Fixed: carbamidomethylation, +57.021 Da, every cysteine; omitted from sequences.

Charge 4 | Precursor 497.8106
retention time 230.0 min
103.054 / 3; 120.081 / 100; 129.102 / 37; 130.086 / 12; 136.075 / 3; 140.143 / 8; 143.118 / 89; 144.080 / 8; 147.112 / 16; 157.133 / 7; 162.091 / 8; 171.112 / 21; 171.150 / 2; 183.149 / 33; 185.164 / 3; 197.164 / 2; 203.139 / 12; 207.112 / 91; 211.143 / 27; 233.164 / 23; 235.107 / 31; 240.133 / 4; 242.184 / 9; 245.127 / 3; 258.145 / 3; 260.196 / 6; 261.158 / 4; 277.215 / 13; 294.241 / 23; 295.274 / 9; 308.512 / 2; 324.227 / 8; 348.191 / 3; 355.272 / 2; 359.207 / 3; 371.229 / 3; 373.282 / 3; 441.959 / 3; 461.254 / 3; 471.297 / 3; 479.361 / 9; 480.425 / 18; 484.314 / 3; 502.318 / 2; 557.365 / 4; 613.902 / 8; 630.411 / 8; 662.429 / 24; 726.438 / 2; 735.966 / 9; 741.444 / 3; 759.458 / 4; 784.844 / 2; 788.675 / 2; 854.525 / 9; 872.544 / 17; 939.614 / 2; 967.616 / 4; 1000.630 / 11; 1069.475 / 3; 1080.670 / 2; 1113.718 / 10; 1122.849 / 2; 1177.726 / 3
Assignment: GLSFLFPLLKLEKELLK (prob. 0.99)
Modifications: none | Elemental formula: C98H162N20O23 | Calculated mass: 1987.2122 Da | Precursor error: +0.6 ppm | Matched intensity: 80% | Backbone bonds with an ion: 14 of 16 | From protein: Eukaryotic translation initiation factor 4 gamma 2 (EIF4G2, P78344) | Location: 723-739 | Taxon: Homo sapiens
What each peak is:
- immonium F, 120.081
- y(1)-18, 129.102
- y(1)-17, 130.086
- a(2), 143.118
- y(1), 147.112
- b(2), 171.112
- int PL-28, 183.149
- int SF-28, 207.112
- int PL, 211.143
- int FL-28, 233.164
- int SF, 235.107
- b(3)-18, 240.133
- y(2)-18, 242.184
- int FP, 245.127
- b(3), 258.145
- y(2), 260.196
- int FL, 261.158
- int PLL, 324.227
- int LSF, 348.191
- y(3)-18, 355.272
- y(6)-18^2+, 371.229
- y(3), 373.282
- y(11)^3+, 441.959
- int LFPL, 471.297
- y(4)-18, 484.314
- y(4), 502.318
- y(9)^2+, 557.365
- y(10)^2+, 613.902
- y(5), 630.411
- y(11)^2+, 662.429
- y(12)^2+, 735.966
- y(6)-18, 741.444
- y(6), 759.458
- y(7)-18, 854.525
- y(7), 872.544
- y(8), 1000.630
- y(9), 1113.718

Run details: The sample material stems from Homo sapiens. Sample conditions: material: primary fibroblasts; treatment: untreated control; extract: nuclear protein fraction; method: LC-MS/MS Q Exactive, data-dependent, label-free. Digestion: trypsin. Dissociation method: HCD.